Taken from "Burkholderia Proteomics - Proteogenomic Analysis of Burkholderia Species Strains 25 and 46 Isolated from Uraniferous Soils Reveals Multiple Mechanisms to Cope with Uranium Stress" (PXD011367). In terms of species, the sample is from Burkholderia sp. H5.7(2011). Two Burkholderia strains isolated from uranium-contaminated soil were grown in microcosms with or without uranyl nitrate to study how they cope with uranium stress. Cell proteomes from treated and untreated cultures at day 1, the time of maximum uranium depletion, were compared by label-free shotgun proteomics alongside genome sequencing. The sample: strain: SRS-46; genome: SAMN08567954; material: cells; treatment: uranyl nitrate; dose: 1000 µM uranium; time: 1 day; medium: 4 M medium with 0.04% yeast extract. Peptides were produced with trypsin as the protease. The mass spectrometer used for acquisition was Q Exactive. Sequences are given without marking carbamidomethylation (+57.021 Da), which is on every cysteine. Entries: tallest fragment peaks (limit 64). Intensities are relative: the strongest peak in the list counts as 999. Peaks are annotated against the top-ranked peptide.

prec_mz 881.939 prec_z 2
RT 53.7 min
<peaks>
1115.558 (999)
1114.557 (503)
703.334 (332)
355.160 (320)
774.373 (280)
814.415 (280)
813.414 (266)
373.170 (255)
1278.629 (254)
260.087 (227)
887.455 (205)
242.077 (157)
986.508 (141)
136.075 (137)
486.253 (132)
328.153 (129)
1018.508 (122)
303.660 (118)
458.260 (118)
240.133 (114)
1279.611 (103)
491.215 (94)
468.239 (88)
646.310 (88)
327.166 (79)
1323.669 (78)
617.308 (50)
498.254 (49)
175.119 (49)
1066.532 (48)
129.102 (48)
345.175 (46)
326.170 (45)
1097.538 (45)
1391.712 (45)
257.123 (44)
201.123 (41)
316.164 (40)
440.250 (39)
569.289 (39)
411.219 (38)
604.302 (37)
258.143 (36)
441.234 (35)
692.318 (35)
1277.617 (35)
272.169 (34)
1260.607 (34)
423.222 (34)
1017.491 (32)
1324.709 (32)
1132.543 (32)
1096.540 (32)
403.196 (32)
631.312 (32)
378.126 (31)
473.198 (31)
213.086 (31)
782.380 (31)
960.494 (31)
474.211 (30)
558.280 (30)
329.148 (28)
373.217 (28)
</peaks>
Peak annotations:
129.102,y1-H2O+
136.075,imm(Y)
240.133,internal-GSL-H2O
242.077,b3-H2O+
258.143,internal-GSL
260.087,b3+
316.164,internal-PFA
345.175,a4+
355.160,b4-H2O+
373.170,b4+
403.196,internal-PFAS
411.219,y3+
458.260,a5+
468.239,b5-H2O+
486.253,b5+
498.254,y4+
569.289,y5+
617.308,internal-PGFPFA
631.312,b6-H2O+
813.414,y7+
814.415,y7+ isotope
960.494,y8+
1017.491,y9+
1096.540,y10-H2O+
1097.538,y10-NH3+
1114.557,y10+
1260.607,y11-NH3+
1277.617,y11+
Candidates, best first:
- DGSLLYPGFPFASYTK, probability 0.99
Modified residues: none
Formula: C85H119N17O24
Theoretical neutral mass: 1761.8614 Da
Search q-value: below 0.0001
Order taken from the database: D1-S3, P10-F11, Y14-K16